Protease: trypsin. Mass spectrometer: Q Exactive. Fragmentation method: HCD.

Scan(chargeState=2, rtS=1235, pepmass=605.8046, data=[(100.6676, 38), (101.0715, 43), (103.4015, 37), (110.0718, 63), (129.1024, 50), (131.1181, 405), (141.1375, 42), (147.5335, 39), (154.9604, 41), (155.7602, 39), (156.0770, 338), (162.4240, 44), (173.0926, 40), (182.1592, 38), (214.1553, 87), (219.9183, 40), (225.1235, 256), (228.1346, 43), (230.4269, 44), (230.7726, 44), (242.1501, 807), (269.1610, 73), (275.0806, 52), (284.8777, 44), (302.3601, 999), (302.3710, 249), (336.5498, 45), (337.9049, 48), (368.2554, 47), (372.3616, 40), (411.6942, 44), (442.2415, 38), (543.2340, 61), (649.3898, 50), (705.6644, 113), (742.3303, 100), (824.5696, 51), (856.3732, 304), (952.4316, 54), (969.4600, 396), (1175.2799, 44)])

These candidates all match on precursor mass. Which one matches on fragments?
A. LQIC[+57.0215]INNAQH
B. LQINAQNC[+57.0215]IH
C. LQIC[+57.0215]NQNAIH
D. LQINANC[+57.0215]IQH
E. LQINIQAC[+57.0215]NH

B, namely LQINAQNC[+57.0215]IH.

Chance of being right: 99%
Peak identities: 242.15 (b2), 969.46 (y8), 156.08 (y1), 856.37 (y7), 225.12 (b2-NH3), 742.33 (y6), 214.16 (a2), 269.16 (y2), 110.07 (H immonium), 543.23 (y4), 952.43 (y8-NH3), 275.08 (internal NC[+57.0215]), 228.13 (internal IN), 101.07 (Q immonium)